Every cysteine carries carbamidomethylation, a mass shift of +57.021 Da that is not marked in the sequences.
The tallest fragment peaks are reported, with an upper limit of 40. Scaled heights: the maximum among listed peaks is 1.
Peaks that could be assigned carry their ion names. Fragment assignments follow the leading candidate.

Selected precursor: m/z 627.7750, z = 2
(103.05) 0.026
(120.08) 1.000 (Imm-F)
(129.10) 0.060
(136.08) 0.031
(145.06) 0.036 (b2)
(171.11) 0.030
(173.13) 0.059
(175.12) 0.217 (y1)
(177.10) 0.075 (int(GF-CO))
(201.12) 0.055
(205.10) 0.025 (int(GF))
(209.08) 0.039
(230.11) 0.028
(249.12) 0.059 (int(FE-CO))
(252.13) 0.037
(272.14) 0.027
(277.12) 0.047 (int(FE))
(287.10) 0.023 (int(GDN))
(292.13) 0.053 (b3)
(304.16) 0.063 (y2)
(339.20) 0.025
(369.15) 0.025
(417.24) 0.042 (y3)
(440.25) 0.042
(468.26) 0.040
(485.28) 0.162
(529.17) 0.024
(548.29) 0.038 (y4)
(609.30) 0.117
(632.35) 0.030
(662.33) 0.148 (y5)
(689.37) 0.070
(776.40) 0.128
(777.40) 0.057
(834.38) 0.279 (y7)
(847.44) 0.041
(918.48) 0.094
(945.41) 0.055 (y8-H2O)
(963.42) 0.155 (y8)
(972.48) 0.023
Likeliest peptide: SGFEGDNMIER (very strong)
Precursor error: +0.6 ppm | Matched intensity: 65% | Backbone bonds with an ion: 8 of 10 | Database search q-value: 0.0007 | Residues the ladder does not order: S1-G2, G5-D6

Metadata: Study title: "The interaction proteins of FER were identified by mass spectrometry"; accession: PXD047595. The sample comes from Arabidopsis thaliana. Digestion of the proteins employed trypsin. Run on Q Exactive Plus, fragmented with HCD.